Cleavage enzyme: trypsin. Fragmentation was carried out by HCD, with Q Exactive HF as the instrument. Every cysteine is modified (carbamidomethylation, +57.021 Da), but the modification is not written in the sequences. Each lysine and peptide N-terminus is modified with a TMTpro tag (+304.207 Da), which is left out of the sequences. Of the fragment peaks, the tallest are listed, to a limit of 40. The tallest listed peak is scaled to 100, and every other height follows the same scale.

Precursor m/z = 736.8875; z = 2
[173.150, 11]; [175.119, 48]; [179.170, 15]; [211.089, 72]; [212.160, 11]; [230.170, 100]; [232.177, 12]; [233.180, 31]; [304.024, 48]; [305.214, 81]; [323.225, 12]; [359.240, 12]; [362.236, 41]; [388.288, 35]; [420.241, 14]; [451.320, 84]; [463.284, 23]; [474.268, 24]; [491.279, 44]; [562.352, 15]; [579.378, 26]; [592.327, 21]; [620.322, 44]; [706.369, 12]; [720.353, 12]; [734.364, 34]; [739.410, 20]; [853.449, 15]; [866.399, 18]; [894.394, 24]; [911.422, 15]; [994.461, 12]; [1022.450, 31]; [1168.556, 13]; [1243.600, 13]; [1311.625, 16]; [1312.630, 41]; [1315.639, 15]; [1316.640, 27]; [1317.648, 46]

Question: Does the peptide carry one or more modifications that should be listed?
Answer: The answer is no.

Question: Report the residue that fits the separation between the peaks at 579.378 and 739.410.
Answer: Delta = 160.032; match: cysteine (C) with carbamidomethylation (residue mass 160.031).

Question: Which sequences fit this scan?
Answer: GEENCQK (0.99)

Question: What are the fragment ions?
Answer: intact tag (305.214), b1 (362.236), y1 (451.320), a2 (463.284), b2 (491.279), y2-NH3 (562.352), y2 (579.378), a3 (592.327), b3 (620.322), a4 (706.369), b4 (734.364), y3 (739.410), y4 (853.449), a5 (866.399), b5 (894.394), a6 (994.461), b6 (1022.450)

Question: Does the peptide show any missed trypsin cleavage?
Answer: Missed sites: 0.

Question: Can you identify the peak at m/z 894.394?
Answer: The peak at m/z 894.394 is the ion b5, which here means the first 5 residues (GEENC), charge 1+.

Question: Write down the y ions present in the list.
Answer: y1, y2, y3 and y4.

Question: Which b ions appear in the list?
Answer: b1, b2, b3, b4, b5 and b6.